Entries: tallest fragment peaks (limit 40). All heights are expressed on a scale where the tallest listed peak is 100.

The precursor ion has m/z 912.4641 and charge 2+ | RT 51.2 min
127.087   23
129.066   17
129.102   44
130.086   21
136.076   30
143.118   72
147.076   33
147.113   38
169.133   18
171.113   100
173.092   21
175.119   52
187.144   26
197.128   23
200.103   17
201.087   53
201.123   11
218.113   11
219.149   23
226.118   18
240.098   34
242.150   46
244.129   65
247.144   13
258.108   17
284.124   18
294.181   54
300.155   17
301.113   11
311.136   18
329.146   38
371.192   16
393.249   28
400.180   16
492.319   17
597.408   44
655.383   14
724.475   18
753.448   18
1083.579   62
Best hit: AVAEQAGNEGLEYVVFK
ID confidence: 0.99
Formula: C82H126N20O27 | Precursor neutral mass: 1822.914 Da | Order not shown by the fragments: A1-V2, Q5-N8, E9-E12
Peak annotations: 147.113 [y1], 294.181 [y2], 393.249 [y3], 492.319 [y4], 655.383 [y5], 1083.579 [y9], 171.113 [b2], 242.150 [b3], 371.192 [b4], 129.102 [y1-18], 130.086 [y1-17], 143.118 [a2], 129.066 [int AG], 173.092 [int AE-28], 200.103 [int QA], 201.087 [int AE], 219.149 [int VF-28], 240.098 [int EQ-18], 247.144 [int VF], 258.108 [int EQ], 300.155 [int VAE], 301.113 [int GNE], 311.136 [int AEQ-18], 329.146 [int AEQ], 400.180 [int AEQA], 136.076 [immonium Y]

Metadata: The protease here was trypsin. Fragmentation used: HCD.